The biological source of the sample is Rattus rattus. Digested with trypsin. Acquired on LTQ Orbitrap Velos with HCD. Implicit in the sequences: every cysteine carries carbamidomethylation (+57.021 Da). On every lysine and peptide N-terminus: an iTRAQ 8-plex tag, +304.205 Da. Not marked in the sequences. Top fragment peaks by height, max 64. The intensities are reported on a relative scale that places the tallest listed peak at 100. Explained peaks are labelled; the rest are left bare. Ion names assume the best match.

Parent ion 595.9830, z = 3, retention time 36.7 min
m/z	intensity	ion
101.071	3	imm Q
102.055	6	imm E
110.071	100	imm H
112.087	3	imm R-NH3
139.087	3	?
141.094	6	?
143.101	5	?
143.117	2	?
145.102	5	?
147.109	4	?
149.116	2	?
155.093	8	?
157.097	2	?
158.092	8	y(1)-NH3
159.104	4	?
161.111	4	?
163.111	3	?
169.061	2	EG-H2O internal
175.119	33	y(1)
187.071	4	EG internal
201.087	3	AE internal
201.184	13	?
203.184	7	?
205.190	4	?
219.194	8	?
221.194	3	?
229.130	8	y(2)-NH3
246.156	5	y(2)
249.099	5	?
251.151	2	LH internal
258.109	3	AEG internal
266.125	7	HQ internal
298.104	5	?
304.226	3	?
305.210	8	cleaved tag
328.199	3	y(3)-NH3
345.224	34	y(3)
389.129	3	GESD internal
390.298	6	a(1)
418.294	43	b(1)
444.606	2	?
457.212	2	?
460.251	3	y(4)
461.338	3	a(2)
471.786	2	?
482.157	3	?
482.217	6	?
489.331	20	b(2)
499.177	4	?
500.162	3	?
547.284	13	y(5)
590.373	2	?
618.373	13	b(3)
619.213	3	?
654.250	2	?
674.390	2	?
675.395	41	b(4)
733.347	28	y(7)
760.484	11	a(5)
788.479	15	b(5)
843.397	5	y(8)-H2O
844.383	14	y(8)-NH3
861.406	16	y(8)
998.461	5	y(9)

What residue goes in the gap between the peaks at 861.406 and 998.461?
Between the peaks lies a gap of 137.055, matching histidine (H), for which the residue mass is 137.059.

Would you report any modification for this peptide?
No modifications to list.

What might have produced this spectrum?
LAEGLHQGESDVAR
ID confidence: 0.99

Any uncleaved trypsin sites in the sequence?
No missed cleavages.

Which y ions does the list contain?
y1, y2, y3, y4, y5, y7, y8 and y9.

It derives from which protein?
MMS19 nucleotide excision repair protein (Mms19, M0R6T4, Rattus norvegicus), residues 530 to 543; the same sequence is also encoded elsewhere (other genes: 1).

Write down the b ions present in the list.
b1, b2, b3, b4 and b5.